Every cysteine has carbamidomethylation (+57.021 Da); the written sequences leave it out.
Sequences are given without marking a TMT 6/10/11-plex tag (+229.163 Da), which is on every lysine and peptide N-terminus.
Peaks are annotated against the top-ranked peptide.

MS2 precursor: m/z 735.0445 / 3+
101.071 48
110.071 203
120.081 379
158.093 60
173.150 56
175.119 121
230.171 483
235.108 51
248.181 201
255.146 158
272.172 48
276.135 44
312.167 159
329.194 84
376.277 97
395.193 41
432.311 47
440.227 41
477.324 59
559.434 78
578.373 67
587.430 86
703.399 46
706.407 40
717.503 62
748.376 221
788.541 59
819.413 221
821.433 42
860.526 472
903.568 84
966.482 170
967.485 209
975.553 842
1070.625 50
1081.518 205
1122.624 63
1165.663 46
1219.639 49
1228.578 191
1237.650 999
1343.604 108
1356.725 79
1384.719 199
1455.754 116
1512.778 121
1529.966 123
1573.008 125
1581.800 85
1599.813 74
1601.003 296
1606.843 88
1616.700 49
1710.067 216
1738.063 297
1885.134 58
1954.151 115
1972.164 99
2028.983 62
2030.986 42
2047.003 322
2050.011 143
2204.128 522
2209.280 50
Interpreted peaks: 175.119 -> y1 +R, 272.172 -> y2 +P, 329.194 -> y3 +G, 748.376 -> y7, 819.413 -> y8 +A, 966.482 -> y9 +F, 1081.518 -> y10 +D, 1228.578 -> y11 +F, 1343.604 -> y12 +D, 1616.700 -> y15 +GTD, 587.430 -> b1 +K, 860.526 -> b4 +GTD, 975.553 -> b5 +D, 1122.624 -> b6 +F, 1237.650 -> b7 +D, 1384.719 -> b8 +F, 1455.754 -> b9 +A, 1512.778 -> b10 +G, 1599.813 -> b11 +S, 158.093 -> y1-NH3, 255.146 -> y2-NH3, 312.167 -> y3-NH3, 440.227 -> y4-NH3, 1219.639 -> b7-H2O, 1581.800 -> b11-H2O, 559.434 -> a1, 717.503 -> a3, 1356.725 -> a8, 235.108 -> int SF, 276.135 -> int FQ, 101.071 -> immonium Q, 120.081 -> immonium F, 230.171 -> whole tag
Best candidate: KGTDDFDFAGSFQGPR, probability 99%
PTMs: only the fixed ones | Elemental formula: C93[13C]8H149N23[15N]2O30 | Monoisotopic mass: 2202.1111 Da | Explained intensity: 61% | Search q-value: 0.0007 | Protein: CCAAT/enhancer-binding protein zeta (CEBPZ, Q03701) | Species: Homo sapiens | Neutral mass: 2202.112 Da | Order taken from the database: G2-D4, F12-Q13

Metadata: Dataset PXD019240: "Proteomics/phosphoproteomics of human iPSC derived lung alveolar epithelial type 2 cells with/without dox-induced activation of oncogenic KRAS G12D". The sample derives from Homo sapiens. Recorded for this sample: strain: iPSC line with NKX2-1 GFP and SFTPC tdTomato reporters; material: iPSC-derived alveolar epithelial type 2 cells; genotype: doxycycline-inducible KRAS G12D in AAVS1; extract: whole proteome; tmt mix: doxycycline vs vehicle. Proteolytic enzyme: trypsin. Instrument used: Q Exactive HF-X. The software merged each recognised isotope cluster into one peak at charge 1.